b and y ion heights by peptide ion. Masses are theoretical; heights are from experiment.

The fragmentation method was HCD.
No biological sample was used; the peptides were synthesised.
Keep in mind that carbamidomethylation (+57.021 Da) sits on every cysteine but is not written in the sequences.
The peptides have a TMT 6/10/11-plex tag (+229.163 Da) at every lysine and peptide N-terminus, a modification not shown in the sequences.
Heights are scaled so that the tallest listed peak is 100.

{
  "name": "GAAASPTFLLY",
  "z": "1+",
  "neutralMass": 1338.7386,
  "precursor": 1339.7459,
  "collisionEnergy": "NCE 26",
  "mz_values": [287.192,358.229,429.266,500.303,587.335,753.418,785.435,840.450,932.504,1045.588,1053.562,1158.672],
  "intensity_values": [1,5,10,24,64,10,17,5,45,91,1,100],
  "ion": ["b1","b2","b3","b4","b5","y6","b7","y7","b8","b9","y10","b10"]
}

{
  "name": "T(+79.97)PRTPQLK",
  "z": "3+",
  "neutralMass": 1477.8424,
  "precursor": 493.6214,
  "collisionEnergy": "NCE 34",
  "mz_values": [332.673,357.739,376.276,383.197,411.184,489.360,534.840,617.418,714.471,815.519],
  "intensity_values": [11,4,7,4,26,6,100,1,7,4],
  "ion": ["b3^2+","y4^2+","y1","b4^2+","b1","y2","y7^2+","y3","y4","y5"]
}

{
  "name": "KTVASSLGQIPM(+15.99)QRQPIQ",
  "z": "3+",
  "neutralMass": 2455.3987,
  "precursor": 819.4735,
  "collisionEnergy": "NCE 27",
  "mz_values": [147.076,357.213,394.276,429.794,473.310,485.272,507.263,516.826,563.805,573.368,601.879,641.373,665.908,722.450,769.432,844.495,858.581,908.524,916.467,986.574,1013.520,1032.645,1050.604,1126.604,1145.729,1155.672,1202.751,1311.684,1330.809,1443.894],
  "intensity_values": [8,10,3,4,3,1,29,10,3,18,12,3,94,100,3,1,1,1,1,2,49,1,9,5,3,4,3,4,4,6],
  "ion": ["y1","y3","b3^2+","b4^2+","b5^2+","y4","y8^2+","b6^2+","y9^2+","b7^2+","b8^2+","y5","b9^2+","b10^2+","y6","b12^2+","b4","b13^2+","y7","b14^2+","y8","b6","b15^2+","y9","b7","b17^2+","b8","y11","b9","b10"]
}

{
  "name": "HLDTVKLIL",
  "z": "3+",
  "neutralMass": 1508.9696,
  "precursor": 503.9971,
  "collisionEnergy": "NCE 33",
  "mz_values": [245.186,298.174,348.698,367.229,398.232,480.313,576.861,595.340,633.403,689.945,696.388,715.528],
  "intensity_values": [8,46,35,19,8,4,100,12,62,4,12,12],
  "ion": ["y2","b3^2+","b4^2+","b1","b5^2+","b2","b6^2+","b3","b7^2+","b8^2+","b4","y4"]
}

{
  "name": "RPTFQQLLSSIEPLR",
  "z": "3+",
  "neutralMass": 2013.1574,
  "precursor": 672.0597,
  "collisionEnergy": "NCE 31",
  "mz_values": [175.119,385.256,430.253,494.282,550.824,607.366,627.382,650.882,694.398,714.414,801.446,815.462,914.531,920.530,1027.615],
  "intensity_values": [22,44,22,56,89,67,11,33,33,22,78,100,44,11,11],
  "ion": ["y1","y3","b5^2+","b6^2+","b7^2+","b8^2+","y5","b9^2+","b10^2+","y6","y7","b12^2+","y8","b14^2+","y9"]
}

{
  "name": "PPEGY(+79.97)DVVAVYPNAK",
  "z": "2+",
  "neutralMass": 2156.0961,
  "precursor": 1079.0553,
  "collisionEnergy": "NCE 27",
  "mz_values": [376.276,447.313,553.318,610.340,658.409,821.472,920.540,968.396,991.577,1067.465,1090.646,1166.533,1189.714,1237.570,1336.639,1499.702,1604.792],
  "intensity_values": [34,12,25,5,100,66,11,27,16,10,9,17,17,15,34,31,7],
  "ion": ["y1","y2","b3","b4","y4","y5","y6","b6","y7","b7","y8","b8","y9","b9","b10","b11","y12"]
}